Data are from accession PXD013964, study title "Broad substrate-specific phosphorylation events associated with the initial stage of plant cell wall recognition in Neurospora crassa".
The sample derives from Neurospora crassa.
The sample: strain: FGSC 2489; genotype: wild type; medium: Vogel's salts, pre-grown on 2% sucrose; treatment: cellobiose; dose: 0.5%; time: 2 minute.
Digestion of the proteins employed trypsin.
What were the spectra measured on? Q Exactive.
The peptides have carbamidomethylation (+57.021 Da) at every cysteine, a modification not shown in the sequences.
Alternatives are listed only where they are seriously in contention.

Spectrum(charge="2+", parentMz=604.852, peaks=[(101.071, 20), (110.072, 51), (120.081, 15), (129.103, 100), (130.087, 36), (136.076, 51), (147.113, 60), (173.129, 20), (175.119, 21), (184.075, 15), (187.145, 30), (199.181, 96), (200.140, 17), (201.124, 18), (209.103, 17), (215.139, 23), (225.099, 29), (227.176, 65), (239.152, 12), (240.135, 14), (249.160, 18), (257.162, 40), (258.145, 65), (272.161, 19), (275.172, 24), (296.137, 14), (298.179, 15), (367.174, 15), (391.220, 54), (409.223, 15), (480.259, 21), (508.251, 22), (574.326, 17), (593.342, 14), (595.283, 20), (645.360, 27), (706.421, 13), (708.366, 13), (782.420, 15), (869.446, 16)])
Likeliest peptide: LLLSHAALDQK, 0.99
Calculated monoisotopic mass: 1207.6925 Da; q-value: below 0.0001; Protein match: tRNA (adenine(58)-N(1))-methyltransferase non-catalytic subunit TRM6 (NCU09571, Q7S4M9); Location: 161-171; Organism: Neurospora crassa; Observed mass: 1207.689 Da
Peak assignments:
101.071 imm Q
110.072 imm H
129.103 y1-H2O
130.087 y1-NH3
147.113 y1
173.129 int LS-CO
199.181 a2
201.124 int LS
209.103 int HA
225.099 int SH
227.176 b2
257.162 y2-H2O
258.145 y2-NH3
275.172 y2
296.137 int SHA
367.174 int SHAA
409.223 int LSHA
574.326 y5
645.360 y6
706.421 b7
782.420 y7
869.446 y8